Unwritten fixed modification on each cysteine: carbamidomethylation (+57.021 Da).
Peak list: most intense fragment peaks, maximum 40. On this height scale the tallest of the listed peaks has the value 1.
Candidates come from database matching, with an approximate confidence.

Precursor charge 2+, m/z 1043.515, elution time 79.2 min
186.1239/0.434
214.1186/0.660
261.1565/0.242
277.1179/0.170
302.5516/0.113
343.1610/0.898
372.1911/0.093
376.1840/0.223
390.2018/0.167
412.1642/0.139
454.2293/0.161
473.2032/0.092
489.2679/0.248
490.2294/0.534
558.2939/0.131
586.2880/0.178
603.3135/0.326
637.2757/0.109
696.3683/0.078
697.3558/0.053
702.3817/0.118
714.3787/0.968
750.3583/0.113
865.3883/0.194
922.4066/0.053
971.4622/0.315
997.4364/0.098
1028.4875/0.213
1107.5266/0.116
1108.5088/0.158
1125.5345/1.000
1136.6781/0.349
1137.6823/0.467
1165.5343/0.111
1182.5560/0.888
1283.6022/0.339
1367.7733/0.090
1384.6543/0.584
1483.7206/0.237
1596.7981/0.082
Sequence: NVEFLVTTGPGPCPQLDNK
Confidence: 0.99
Modified residues: only the fixed ones
Share of listed intensity explained: 86%
Backbone bonds with an ion: 14 of 18
Protein's organism: Cajanus cajan
Neutral mass: 2085.015 Da
Order not shown by the fragments: N1-V2, P12-C13, P14-Q15, N18-K19
Interpreted peaks: 261.1565: y_2; 376.1840: y_3; 489.2679: y_4; 714.3787: y_6; 971.4622: y_8; 1028.4875: y_9; 1125.5345: y_10; 1182.5560: y_11; 1283.6022: y_12; 1384.6543: y_13; 1483.7206: y_14; 1596.7981: y_15; 214.1186: b_2; 343.1610: b_3; 490.2294: b_4; 603.3135: b_5; 702.3817: b_6; 696.3683: y_6-H2O; 697.3558: y_6-NH3; 1107.5266: y_10-H2O; 1108.5088: y_10-NH3; 1165.5343: y_11-NH3; 473.2032: b_4-NH3; 586.2880: b_5-NH3; 186.1239: a_2; 277.1179: internal EF; 372.1911: internal EFL-H2O; 390.2018: internal EFL; 412.1642: internal PGPC; 454.2293: internal PQLD; 637.2757: internal PGPCPQ

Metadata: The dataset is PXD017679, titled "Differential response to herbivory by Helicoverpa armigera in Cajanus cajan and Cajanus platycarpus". Organism: Cajanus cajan. Proteolysis was carried out with trypsin. Run on Q Exactive HF.